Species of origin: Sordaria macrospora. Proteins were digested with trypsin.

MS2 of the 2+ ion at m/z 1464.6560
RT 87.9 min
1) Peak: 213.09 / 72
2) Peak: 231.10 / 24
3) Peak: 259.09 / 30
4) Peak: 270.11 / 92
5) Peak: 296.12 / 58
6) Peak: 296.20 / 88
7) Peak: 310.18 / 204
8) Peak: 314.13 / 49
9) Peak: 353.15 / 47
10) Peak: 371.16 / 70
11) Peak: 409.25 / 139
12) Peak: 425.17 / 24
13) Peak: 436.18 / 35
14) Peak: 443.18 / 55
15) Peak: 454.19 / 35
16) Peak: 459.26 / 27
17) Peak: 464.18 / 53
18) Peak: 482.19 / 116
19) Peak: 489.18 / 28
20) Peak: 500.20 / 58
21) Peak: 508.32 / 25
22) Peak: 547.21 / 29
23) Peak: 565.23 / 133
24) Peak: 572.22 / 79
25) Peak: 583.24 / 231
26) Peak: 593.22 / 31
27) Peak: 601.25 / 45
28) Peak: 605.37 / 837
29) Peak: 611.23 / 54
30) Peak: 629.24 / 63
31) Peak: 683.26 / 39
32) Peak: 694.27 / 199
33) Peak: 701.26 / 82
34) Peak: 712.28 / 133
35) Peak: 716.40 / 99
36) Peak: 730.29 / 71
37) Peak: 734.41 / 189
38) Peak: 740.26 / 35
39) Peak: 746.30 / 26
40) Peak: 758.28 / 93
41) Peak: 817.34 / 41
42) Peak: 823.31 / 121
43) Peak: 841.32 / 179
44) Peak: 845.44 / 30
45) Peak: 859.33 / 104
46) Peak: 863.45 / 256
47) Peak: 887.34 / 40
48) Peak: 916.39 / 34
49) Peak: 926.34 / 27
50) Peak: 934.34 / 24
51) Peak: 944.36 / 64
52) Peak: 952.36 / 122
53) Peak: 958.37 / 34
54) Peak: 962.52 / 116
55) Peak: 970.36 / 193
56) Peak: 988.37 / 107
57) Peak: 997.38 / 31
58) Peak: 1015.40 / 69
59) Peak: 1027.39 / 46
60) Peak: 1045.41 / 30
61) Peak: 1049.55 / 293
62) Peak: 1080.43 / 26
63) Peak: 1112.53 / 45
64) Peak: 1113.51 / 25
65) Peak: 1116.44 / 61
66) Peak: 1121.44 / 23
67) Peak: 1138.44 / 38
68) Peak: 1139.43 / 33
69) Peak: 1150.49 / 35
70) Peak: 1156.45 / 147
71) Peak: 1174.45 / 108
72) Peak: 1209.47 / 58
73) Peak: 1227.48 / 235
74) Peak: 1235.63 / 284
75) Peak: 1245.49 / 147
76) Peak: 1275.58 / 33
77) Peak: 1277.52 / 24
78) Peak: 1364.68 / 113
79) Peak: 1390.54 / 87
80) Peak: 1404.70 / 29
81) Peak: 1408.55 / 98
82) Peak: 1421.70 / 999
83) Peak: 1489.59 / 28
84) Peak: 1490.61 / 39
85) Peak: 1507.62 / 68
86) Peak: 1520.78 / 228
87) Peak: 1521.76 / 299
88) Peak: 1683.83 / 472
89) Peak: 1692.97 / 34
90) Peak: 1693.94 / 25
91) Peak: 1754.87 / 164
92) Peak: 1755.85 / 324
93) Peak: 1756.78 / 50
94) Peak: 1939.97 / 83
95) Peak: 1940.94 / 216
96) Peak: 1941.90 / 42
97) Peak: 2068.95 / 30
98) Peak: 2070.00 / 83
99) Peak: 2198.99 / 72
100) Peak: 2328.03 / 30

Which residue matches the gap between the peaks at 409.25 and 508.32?
The gap comes to 99.07. The residue that fits is valine (V), residue mass 99.07.

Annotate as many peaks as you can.
mz,ion
310.18,y2 +YK
409.25,y3 +V
508.32,y4 +V
605.37,y5 +P
734.41,y6 +E
863.45,y7 +E
962.52,y8 +V
1049.55,y9 +S
1235.63,y10 +W
1364.68,y11 +E
1421.70,y12 +G
1520.78,y13 +V
1683.83,y14 +Y
1754.87,y15 +A
1940.94,y16 +W
2070.00,y17 +E
231.10,b2 +ET
500.20,b5 +GPD
601.25,b6 +T
730.29,b7 +E
859.33,b8 +E
988.37,b9 +E
1174.45,b10 +W
1245.49,b11 +A
1408.55,b12 +Y
1507.62,b13 +V
716.40,y6-H2O
845.44,y7-H2O
213.09,b2-H2O
270.11,b3-H2O
482.19,b5-H2O
583.24,b6-H2O
712.28,b7-H2O
841.32,b8-H2O
970.36,b9-H2O
1156.45,b10-H2O
1227.48,b11-H2O
1390.54,b12-H2O
259.09,int. EE
296.12,int. PDT-H2O
296.20,int. PVV
314.13,int. PDT
371.16,int. TGPD
443.18,int. PDTE
459.26,int. PVVY
489.18,int. TEEE
572.22,int. PDTEE
701.26,int. PDTEEE

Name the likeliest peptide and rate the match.
ETGPDTEEEWAYVGEWSVEEPVVYK
Probability correct: 0.99
Close rivals: none found